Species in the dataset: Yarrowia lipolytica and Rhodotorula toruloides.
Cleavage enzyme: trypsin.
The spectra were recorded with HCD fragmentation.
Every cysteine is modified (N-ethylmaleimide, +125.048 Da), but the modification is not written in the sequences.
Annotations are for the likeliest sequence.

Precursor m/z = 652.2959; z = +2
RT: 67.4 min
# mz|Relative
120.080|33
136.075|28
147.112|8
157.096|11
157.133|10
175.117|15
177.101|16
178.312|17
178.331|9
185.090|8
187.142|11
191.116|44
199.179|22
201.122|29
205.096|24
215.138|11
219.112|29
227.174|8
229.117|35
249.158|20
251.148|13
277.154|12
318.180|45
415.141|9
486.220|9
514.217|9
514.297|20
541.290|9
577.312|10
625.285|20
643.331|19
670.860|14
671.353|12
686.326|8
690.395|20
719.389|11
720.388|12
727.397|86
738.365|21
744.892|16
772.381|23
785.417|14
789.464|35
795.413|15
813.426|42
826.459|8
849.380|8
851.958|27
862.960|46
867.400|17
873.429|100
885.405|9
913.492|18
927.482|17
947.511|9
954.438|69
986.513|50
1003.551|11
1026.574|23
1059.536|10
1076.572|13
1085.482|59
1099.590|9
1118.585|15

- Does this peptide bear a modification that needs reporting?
  No.

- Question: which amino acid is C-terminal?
  Lysine (K)

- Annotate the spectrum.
  y1 at 147.112, y5 at 625.285, y6 at 738.365, y7 at 867.400, y8 at 954.438, y9 at 1085.482, b2 at 219.112, y2-NH3 at 277.154, a2 at 191.116, immonium F at 120.080

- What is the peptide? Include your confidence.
  AFMSEISDEFK
Confidence in the match: very high, 99%

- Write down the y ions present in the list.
  y1, y5, y6, y7, y8 and y9.

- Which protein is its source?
  Coatomer subunit gamma (Rt10032_c05g2414, A0A511KDE5, Rhodotorula toruloides), residues 383 to 393; it is shared, with other genes numbering 2.

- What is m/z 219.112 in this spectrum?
  Identity of m/z 219.112: b2 - the first 2 residues (AF), charge 1+.

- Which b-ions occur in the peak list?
  b2.